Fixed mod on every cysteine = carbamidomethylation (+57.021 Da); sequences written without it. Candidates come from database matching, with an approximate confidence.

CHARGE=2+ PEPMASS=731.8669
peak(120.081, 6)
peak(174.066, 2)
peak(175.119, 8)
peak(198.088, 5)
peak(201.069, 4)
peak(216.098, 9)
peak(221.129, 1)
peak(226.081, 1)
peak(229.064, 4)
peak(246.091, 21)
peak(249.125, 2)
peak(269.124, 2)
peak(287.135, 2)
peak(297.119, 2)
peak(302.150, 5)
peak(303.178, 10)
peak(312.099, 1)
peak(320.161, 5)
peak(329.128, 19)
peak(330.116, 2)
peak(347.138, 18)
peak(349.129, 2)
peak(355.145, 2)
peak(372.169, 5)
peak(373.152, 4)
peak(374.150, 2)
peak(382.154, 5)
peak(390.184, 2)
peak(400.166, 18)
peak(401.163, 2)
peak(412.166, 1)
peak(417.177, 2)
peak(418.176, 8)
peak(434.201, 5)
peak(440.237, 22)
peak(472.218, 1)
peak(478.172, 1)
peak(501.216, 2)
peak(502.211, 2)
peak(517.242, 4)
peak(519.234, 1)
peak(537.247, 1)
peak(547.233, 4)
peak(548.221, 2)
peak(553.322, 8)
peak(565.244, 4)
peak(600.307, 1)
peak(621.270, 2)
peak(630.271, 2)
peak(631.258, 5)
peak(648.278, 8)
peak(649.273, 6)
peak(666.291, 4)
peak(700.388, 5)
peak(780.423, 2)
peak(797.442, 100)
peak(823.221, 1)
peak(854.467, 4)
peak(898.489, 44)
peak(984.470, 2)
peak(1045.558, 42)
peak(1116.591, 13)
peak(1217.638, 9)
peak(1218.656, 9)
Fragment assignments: y1 at 175.119, y2 at 303.178, y3 at 440.237, y4 at 553.322, y5 at 700.388, y6 at 797.442, y7 at 898.489, y8 at 1045.558, y9 at 1116.591, y10 at 1217.638, b2 at 246.091, b3 at 347.138, b4 at 418.176, b5 at 565.244, b6 at 666.291, b2-17 at 229.064, b3-18 at 329.128, b4-18 at 400.166, b5-18 at 547.233, b5-17 at 548.221, b6-18 at 648.278, a5 at 537.247, internal-NT-18 at 198.088, internal-NT at 216.098, internal-FT-28 at 221.129, internal-FT at 249.125, internal-NTA-18 at 269.124, internal-NTA at 287.135, internal-TAF-18 at 302.150, internal-TAF at 320.161, internal-NTAF at 434.201, imm F at 120.081
Best hit: MNTAFTPFLHQR (99%)
Mods: none
Chemical formula: C66H99N19O17S
Theoretical neutral mass: 1461.7187 Da
Mass error: +0.4 ppm
Backbone bonds with an ion: 10 of 11
Residues the ladder does not order: M1-N2

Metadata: Origin (species): Homo sapiens. Protein digestion was performed with trypsin. The method of fragmentation was HCD.